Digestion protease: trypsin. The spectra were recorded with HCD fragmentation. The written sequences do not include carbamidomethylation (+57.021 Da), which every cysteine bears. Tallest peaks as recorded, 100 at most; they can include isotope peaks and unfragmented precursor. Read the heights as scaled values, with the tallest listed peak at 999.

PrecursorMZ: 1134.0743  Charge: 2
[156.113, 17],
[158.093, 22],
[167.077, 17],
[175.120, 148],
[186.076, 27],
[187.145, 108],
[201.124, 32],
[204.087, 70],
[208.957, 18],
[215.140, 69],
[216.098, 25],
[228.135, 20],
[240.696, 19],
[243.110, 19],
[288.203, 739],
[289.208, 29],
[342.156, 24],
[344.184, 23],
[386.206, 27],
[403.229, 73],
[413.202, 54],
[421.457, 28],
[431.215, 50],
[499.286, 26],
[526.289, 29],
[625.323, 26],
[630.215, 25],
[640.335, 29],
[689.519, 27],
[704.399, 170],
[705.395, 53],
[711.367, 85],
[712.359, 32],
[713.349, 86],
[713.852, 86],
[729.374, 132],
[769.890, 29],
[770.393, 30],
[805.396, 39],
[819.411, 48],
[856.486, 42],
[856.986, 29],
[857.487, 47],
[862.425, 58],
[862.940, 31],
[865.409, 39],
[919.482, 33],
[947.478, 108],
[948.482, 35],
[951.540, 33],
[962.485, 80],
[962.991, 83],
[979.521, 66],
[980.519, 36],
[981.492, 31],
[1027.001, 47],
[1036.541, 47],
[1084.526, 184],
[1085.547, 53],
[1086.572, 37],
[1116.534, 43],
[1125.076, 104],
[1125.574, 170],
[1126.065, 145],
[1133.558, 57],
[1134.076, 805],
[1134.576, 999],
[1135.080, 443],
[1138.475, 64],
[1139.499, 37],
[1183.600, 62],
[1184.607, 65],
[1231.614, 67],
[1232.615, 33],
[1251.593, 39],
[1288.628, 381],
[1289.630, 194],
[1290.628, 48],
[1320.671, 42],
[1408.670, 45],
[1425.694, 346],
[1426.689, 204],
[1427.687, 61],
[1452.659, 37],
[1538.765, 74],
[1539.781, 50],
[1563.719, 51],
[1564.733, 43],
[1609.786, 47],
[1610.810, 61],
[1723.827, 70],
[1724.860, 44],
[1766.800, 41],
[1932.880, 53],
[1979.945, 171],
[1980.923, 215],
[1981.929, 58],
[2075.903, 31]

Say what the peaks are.
* 175.120 = y1 +R
* 288.203 = y2 +L
* 403.229 = y3 +D
* 704.399 = y6 +TTV
* 819.411 = y7 +D
* 947.478 = y8 +Q
* 1084.526 = y9 +H
* 1231.614 = y10 +F
* 1288.628 = y11 +G
* 1425.694 = y12 +H
* 713.349 = y12²⁺
* 1538.765 = y13 +L
* 769.890 = y13²⁺
* 1609.786 = y14 +A
* 805.396 = y14²⁺
* 1723.827 = y15 +N
* 862.425 = y15²⁺
* 962.485 = y17²⁺ +SL
* 1027.001 = y18²⁺ +E
* 215.140 = b2 +TI
* 344.184 = b3 +E
* 431.215 = b4 +S
* 729.374 = b7 +LNA
* 979.521 = b9 +LH
* 1036.541 = b10 +G
* 1183.600 = b11 +F
* 1320.671 = b12 +H
* 1979.945 = b18
* 158.093 = y1-NH3
* 386.206 = y3-NH3
* 1408.670 = y12-NH3
* 413.202 = b4-H2O
* 526.289 = b5-H2O
* 640.335 = b6-H2O
* 711.367 = b7-H2O
* 712.359 = b7-NH3
* 187.145 = a2
* 1125.076 = p-H2O²⁺
* 1125.574 = p-NH3²⁺
* 1134.076 = p²⁺
* 201.124 = int. SL
* 228.135 = int. LN
* 342.156 = int. HGF
* 289.208 = y2 isotope
* 713.852 = y12²⁺ isotope
* 770.393 = y13²⁺ isotope
* 948.482 = y8 isotope
* 962.991 = y17²⁺ isotope
* 980.519 = b9 isotope
* 1134.576 = p²⁺ isotope
* 1135.080 = p²⁺ 2nd isotope
* 1184.607 = b11 isotope
* 1232.615 = y10 isotope
* 1289.630 = y11 isotope
* 1290.628 = y11 2nd isotope
* 1426.689 = y12 isotope
* 1427.687 = y12 2nd isotope
* 1539.781 = y13 isotope

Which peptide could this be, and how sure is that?
TIESLNALHGFHQDTTVDLR 0.99

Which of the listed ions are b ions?
b2, b3, b4, b7, b9, b10, b11, b12 and b18.